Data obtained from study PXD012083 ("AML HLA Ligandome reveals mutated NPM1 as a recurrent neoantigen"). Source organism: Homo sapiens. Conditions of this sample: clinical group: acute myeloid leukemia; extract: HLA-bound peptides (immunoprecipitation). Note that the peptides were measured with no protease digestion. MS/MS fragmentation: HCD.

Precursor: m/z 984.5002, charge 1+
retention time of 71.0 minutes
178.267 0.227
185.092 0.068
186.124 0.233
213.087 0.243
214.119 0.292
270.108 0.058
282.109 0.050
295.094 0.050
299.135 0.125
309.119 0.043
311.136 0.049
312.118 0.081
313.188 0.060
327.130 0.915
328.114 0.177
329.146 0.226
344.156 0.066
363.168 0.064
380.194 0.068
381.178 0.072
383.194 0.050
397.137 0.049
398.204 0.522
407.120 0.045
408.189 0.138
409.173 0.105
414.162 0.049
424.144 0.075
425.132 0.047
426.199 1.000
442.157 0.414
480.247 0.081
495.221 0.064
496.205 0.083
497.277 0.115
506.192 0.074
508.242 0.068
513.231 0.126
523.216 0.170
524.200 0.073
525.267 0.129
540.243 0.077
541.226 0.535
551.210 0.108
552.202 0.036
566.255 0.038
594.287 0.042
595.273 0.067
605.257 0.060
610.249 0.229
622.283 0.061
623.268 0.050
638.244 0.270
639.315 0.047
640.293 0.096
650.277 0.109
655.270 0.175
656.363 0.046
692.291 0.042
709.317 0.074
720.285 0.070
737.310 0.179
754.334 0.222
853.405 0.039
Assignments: 656.363: y6, 214.119: b2 +NV, 329.146: b3 +D, 426.199: b4 +P, 541.226: b5 +D, 655.270: b6 +N, 754.334: b7 +V, 853.405: b8 +V, 408.189: b4-H2O, 409.173: b4-NH3, 523.216: b5-H2O, 524.200: b5-NH3, 638.244: b6-NH3, 737.310: b7-NH3, 186.124: a2, 398.204: a4, 513.231: a5, 313.188: internal NVV, 327.130: internal PDN, 328.114: internal DPD, 442.157: internal DPDN, 525.267: internal PDNVV
Putative peptide: NVDPDNVVL
Posterior probability: 0.99
Modifications: none; Chemical formula: C42H69N11O16; Calculated mass: 983.4924 Da; Error: +0.6 ppm; Intensity explained: 65%; Cleavages seen: 7 of 8; Protein match: Growth arrest and DNA damage-inducible protein GADD45 alpha (GADD45A, P24522); Protein positions: 48-56; Precursor neutral mass: 983.493 Da